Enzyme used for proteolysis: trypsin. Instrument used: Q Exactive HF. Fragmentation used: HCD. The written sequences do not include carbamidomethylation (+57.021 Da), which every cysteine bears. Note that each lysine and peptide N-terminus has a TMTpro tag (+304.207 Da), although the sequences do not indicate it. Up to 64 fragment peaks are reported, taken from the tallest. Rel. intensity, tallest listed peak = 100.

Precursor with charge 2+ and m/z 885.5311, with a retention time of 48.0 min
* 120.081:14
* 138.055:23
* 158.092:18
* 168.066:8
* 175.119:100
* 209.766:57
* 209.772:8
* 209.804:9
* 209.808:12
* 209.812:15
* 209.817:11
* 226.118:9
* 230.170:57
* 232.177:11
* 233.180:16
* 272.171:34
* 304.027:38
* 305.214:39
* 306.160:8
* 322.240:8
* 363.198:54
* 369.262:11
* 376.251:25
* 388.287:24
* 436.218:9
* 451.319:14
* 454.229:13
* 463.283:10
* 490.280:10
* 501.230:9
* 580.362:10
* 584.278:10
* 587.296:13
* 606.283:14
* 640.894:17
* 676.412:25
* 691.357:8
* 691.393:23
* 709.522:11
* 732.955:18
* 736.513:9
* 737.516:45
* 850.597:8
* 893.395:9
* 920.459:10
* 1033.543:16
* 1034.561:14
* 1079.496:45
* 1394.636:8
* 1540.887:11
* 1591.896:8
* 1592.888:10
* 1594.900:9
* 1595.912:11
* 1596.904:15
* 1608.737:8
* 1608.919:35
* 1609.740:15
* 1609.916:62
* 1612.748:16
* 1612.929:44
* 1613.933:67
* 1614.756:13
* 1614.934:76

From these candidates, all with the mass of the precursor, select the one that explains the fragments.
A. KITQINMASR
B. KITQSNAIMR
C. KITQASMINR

B, that is, KITQSNAIMR. Matched b and y ions by option: 7 for A, 11 for B and 7 for C.

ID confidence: very high
Peaks accounted for: 158.092 (y1-NH3); 175.119 (y1); 305.214 (intact tag); 306.160 (y2); 490.280 (y4); 587.296 (y5-NH3); 640.894 (b6²⁺); 676.412 (b7²⁺); 691.357 (y6); 709.522 (a1); 732.955 (b8²⁺); 737.516 (b1); 850.597 (b2); 920.459 (y8); 1033.543 (y9)